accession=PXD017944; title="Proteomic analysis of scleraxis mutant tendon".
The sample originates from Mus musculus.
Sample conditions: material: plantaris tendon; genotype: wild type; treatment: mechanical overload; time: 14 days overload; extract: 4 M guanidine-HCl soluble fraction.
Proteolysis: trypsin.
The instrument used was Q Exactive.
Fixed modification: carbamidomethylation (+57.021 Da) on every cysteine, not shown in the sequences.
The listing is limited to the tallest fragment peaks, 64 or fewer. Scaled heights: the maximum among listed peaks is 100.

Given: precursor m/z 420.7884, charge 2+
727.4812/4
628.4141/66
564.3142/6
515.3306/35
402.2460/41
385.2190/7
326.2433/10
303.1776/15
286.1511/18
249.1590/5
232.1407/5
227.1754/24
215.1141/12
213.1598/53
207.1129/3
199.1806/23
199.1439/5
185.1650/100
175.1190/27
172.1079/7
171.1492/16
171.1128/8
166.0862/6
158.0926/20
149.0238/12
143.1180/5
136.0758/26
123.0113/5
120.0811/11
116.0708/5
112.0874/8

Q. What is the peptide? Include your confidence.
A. LVLLVAGR
Chance of being right: 0.99
Alternatives: none

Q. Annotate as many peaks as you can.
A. [(112.0874, "immonium R-NH3"), (143.1180, "internal VA-CO"), (158.0926, "y1-NH3"), (171.1128, "internal VA"), (175.1190, "y1"), (185.1650, "a2"), (199.1806, "internal LL-CO"), (213.1598, "b2"), (215.1141, "y2-NH3"), (227.1754, "internal LL"), (232.1407, "y2"), (286.1511, "y3-NH3"), (303.1776, "y3"), (326.2433, "b3"), (385.2190, "y4-NH3"), (402.2460, "y4"), (515.3306, "y5"), (628.4141, "y6"), (727.4812, "y7")]